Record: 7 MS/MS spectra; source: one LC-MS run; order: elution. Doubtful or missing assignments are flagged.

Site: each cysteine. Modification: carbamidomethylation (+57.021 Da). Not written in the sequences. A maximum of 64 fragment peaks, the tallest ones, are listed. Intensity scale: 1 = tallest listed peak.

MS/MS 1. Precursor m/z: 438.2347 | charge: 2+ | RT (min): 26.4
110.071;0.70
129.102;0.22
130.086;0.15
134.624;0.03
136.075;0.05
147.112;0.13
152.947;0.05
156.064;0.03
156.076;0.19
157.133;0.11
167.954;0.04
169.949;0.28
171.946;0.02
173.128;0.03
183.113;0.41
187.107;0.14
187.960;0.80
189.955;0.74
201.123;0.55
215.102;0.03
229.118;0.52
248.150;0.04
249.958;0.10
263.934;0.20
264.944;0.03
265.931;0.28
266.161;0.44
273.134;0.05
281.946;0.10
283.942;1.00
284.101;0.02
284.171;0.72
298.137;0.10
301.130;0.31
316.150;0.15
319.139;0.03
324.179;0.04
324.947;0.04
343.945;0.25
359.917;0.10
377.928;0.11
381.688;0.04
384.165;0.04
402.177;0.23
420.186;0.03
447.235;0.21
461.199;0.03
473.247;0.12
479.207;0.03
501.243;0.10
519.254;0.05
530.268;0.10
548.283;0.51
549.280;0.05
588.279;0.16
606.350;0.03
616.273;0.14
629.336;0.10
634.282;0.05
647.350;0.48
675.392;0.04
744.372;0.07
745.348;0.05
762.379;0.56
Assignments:
- 147.112: y1
- 284.171: y2
- 447.235: y3
- 548.283: y4
- 647.350: y5
- 324.179: y5(2+)
- 762.379: y6
- 381.688: y6(2+)
- 229.118: b2
- 129.102: y1-H2O
- 130.086: y1-NH3
- 266.161: y2-H2O
- 530.268: y4-H2O
- 629.336: y5-H2O
- 744.372: y6-H2O
- 745.348: y6-NH3
- 201.123: a2
- 298.137: internal-DVT-H2O
- 316.150: internal-DVT
- 384.165: internal-TYH-H2O
- 402.177: internal-TYH
- 501.243: internal-VTYH
- 110.071: imm(H)
- 136.075: imm(Y)
Top hit: LDVTYHK (confidence 99%)
PTMs: none
From protein: Maltase-glucoamylase (MGAM, O43451)
Species: Homo sapiens

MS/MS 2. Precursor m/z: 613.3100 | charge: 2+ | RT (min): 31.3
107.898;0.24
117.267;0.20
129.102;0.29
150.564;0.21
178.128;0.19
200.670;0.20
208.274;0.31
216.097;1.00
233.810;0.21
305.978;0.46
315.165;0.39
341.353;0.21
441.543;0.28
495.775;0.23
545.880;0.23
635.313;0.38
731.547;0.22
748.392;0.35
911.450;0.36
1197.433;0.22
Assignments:
- 635.313: y7
- 748.392: y8
- 911.450: y9
- 216.097: b2
- 315.165: b3
Top hit: TNVYISSSAGAR (confidence 90%)
PTMs: none
From protein: Sortilin-related receptor (SORL1, Q92673)
Residues: 518-529
Species: Homo sapiens

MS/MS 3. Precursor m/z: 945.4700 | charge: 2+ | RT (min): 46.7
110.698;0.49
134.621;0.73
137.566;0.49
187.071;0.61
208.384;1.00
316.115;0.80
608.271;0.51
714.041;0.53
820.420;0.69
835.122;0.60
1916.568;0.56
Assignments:
- 608.271: y5
- 820.420: y7
- 187.071: b2
- 316.115: b3
Top hit: ADELNQTGQILVEQM(ox)GK (confidence 90%)
PTMs: oxidation on M15
From protein: Utrophin (UTRN, P46939)
Residues: 745-761
Species: Homo sapiens

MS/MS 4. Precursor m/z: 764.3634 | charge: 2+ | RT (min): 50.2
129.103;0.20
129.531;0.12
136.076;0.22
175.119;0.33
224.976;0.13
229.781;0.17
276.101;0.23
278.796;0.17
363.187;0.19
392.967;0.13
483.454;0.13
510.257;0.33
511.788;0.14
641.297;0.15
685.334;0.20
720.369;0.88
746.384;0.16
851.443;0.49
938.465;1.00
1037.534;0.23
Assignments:
- 363.187: y3
- 510.257: y4
- 641.297: y5
- 938.465: y8
- 1037.534: y9
- 129.103: y1-H2O
- 276.101: internal-M(ox)Q
Top hit: GSAM(ox)QVSPLMFTDK (confidence 90%)
PTMs: oxidation on M4
From protein: Lipopolysaccharide-responsive and beige-like anchor protein (LRBA, P50851)
Residues: 2490-2503
Species: Homo sapiens

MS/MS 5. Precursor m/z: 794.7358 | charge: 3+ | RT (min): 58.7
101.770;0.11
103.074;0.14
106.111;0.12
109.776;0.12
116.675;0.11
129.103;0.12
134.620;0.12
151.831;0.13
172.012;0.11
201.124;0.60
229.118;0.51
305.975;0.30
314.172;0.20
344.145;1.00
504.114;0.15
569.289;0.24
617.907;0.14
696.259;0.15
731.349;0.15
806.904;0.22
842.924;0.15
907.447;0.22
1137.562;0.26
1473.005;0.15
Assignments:
- 1137.562: y11
- 569.289: y11(2+)
- 806.904: y15(2+)
- 229.118: b2
- 344.145: b3
- 129.103: y1-H2O
- 201.124: a2
- 314.172: internal-IEA
Top hit: VEDIIEAINTFPYRGGSTNTGK (confidence 60%)

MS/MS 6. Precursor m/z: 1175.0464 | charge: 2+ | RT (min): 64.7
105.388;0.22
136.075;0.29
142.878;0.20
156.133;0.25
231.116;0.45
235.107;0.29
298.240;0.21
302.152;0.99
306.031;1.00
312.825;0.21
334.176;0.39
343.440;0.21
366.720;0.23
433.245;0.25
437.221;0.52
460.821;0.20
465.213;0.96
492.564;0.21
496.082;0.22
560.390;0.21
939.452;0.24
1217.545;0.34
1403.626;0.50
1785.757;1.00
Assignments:
- 939.452: y8
- 1217.545: y10
- 1403.626: y11
- 231.116: b2
- 302.152: b3
- 465.213: b4
- 1785.757: b15-H2O
- 437.221: a4
- 235.107: internal-AY
- 334.176: internal-AYV
- 136.075: imm(Y)
Top hit: VMAYVPDAVWYDYETGSQVR (confidence 90%)
PTMs: none
From protein: Maltase-glucoamylase (MGAM, O43451)
Residues: 777-796
Species: Homo sapiens

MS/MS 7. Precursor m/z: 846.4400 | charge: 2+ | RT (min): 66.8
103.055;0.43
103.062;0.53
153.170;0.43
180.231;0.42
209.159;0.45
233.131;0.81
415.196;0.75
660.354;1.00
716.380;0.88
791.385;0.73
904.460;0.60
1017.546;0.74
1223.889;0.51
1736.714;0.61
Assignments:
- 660.354: y6
- 791.385: y7
- 904.460: y8
- 1017.546: y9
- 716.380: y13(2+)
- 233.131: a2
- 415.196: internal-LPM(ox)G
Top hit: M(ox)LPM(ox)GLIIMPGMISR (confidence 90%)
PTMs: oxidation on M1 and oxidation on M4
From protein: Sodium/mannose cotransporter SLC5A10 (SLC5A10, A0PJK1)
Residues: 309-323
Species: Homo sapiens

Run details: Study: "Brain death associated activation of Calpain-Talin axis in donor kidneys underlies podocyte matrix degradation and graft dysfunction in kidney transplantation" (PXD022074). The biological source of the sample is Homo sapiens. The sample: run type: fraction series; material: kidney cortex biopsy, pooled; fraction: gel slice 03. enzyme=trypsin. Instrument | Q Exactive HF.